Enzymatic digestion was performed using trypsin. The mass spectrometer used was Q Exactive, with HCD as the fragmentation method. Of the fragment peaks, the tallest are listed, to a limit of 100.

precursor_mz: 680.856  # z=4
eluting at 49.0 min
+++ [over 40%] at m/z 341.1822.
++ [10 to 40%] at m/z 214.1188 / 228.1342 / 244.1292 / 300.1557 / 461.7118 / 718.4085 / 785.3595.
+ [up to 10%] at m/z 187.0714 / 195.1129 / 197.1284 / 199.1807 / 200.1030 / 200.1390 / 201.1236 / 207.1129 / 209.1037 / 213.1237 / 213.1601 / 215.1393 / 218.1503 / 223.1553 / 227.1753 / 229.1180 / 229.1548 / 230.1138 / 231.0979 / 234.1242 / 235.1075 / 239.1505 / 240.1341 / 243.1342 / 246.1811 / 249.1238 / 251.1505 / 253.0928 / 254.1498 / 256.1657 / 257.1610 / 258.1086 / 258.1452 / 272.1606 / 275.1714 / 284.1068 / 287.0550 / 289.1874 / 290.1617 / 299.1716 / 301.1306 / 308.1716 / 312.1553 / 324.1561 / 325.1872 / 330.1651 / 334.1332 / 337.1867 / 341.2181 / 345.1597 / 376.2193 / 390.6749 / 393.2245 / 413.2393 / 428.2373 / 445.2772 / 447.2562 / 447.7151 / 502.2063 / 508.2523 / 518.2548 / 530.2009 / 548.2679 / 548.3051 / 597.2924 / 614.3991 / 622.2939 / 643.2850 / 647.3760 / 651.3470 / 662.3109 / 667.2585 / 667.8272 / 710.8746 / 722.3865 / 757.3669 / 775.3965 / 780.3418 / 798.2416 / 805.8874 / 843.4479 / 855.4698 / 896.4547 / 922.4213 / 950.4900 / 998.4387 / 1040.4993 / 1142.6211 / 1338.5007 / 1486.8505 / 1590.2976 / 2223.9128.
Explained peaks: IEG internal at 300.1557; b6 at 785.3595; y7 at 718.4085; b7^2 at 461.7118; y8 at 855.4698; y6 at 647.3760; y5 at 548.3051; y2-H2O at 257.1610; y2-NH3 at 258.1452; b11^2 at 667.8272; y3 at 376.2193; b8^2 at 518.2548; HDNY internal at 530.2009; y8^2 at 428.2373; AVT-H2O internal at 254.1498; b3 at 393.2245; b4 at 508.2523; VHA internal at 308.1716; y14^2 at 722.3865; y2 at 275.1714; b7 at 922.4213; IIEG internal at 413.2393; b5 at 622.2939; y4 at 447.2562; a6 at 757.3669; y11 at 1142.6211; y16^2 at 843.4479; b2 at 256.1657; AVT internal at 272.1606
Plausible peptides:
#1 (carb)-VIHDNYHIIEGLMSTVHAVTATQK, 85%
Theoretical neutral mass: 2719.3752 Da | Share of listed intensity explained: 30% | Bonds covered: 17 of 23 | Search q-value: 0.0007 | Precursor neutral mass: 2719.395 Da